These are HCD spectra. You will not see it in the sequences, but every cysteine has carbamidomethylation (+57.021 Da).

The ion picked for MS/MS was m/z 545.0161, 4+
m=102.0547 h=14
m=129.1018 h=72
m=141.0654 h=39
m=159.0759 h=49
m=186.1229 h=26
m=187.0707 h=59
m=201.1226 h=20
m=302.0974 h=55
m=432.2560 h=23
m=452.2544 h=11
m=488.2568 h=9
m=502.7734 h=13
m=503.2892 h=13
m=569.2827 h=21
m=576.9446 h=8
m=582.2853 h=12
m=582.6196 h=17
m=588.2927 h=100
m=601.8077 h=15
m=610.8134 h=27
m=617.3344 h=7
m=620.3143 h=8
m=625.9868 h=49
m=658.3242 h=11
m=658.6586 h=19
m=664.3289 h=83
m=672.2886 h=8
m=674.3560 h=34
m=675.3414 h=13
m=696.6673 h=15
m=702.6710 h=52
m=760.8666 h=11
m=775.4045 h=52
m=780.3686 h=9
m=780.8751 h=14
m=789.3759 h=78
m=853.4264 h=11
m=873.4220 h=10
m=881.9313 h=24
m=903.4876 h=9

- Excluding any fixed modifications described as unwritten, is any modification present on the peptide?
  None to report.

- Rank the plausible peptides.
  ADDLGKGGNEESTKTGNAGSRL [99%]

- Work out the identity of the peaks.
  102.0547 = imm(E) | 159.0759 = a2 | 186.1229 = GK internal | 187.0707 = b2 | 302.0974 = b3 | 432.2560 = y4 | 452.2544 = y9(2+) | 502.7734 = y10(2+) | 503.2892 = y5 | 569.2827 = y17(3+) | 582.2853 = b6-H2O | 588.2927 = y18(3+) | 601.8077 = y12-H2O(2+) | 610.8134 = y12(2+) | 617.3344 = y6 | 625.9868 = y19(3+) | 664.3289 = y20(3+) | 674.3560 = y7 | 702.6710 = y21(3+) | 760.8666 = y15(2+) | 775.4045 = y8 | 780.3686 = y16-H2O(2+) | 780.8751 = y16-H2O(2+) M+1 | 789.3759 = y16(2+) | 853.4264 = y17(2+) | 873.4220 = y18-NH3(2+) | 881.9313 = y18(2+)

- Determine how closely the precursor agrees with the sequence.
  That is an error of -0.1 ppm, since the calculated m/z is 545.0162.

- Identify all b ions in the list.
  b2 and b3.

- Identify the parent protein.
  Superoxide dismutase [Cu-Zn] (SOD1, P00441), residues 124 to 145.

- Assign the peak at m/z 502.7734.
  Assignment for m/z 502.7734: y10(2+), i.e. the last 10 residues (TKTGNAGSRL), charge 2+.